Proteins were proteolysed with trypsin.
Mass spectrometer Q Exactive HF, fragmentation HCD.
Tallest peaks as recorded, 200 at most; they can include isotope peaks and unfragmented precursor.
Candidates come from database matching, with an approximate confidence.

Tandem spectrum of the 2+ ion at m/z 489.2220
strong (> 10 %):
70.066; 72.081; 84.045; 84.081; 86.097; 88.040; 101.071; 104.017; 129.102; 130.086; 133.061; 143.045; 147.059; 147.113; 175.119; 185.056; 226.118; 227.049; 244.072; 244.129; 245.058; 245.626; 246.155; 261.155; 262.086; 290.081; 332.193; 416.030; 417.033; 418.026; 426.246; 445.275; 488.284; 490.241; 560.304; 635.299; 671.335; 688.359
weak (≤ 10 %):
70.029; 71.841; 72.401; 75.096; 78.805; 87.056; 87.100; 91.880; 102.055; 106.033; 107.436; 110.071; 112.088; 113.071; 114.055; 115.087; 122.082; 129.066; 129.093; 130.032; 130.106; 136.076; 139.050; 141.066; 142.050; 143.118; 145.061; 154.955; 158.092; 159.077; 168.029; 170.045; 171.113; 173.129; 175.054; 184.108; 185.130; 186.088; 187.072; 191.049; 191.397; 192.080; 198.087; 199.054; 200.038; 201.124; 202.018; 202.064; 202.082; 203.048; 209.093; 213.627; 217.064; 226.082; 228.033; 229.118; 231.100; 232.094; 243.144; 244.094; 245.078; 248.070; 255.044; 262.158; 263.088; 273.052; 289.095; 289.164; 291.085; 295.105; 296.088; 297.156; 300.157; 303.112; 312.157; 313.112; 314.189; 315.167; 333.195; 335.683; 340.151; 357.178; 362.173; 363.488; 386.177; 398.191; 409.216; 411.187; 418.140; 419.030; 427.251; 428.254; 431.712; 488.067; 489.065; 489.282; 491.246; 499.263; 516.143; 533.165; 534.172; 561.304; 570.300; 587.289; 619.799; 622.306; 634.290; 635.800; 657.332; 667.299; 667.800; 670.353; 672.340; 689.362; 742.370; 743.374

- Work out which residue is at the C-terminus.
  Lysine, K.

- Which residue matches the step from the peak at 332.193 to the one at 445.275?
  The separation is 113.082, consistent with leucine or isoleucine (L/I) at residue mass 113.084.

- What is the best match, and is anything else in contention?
  DC[Propionamide]QDIANK (99%)

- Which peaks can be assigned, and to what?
  84.045,imm(Q-NH3)
84.081,imm(K-NH3)
86.097,imm(L/I)
87.056,imm(N)
87.100,imm(L/I) M+1
88.040,a1
101.071,imm(Q)
129.102,y1-H2O
130.086,y1-NH3
130.106,y1-H2O M+1
147.113,y1
243.144,y2-H2O
244.129,y2-NH3
261.155,y2
262.086,a2
262.158,y2 M+1
263.088,a2 M+1
290.081,b2
291.085,b2 M+1
300.157,internal DIA
315.167,y3-NH3
332.193,y3
333.195,y3 M+1
335.683,y6-H2O(2+)
357.178,internal QDI
418.140,b3
428.254,y4-NH3
431.712,y7(2+)
445.275,y4
516.143,b4-NH3
533.165,b4
534.172,b4 M+1
560.304,y5
561.304,y5 M+1
670.353,y6-H2O
671.335,y6-NH3
672.340,y6-NH3 M+1
688.359,y6
689.362,y6 M+1

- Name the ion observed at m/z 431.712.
  Ion: y7(2+). m/z: 431.712. Corresponds to the last 7 residues (CQDIANK), charge 2+.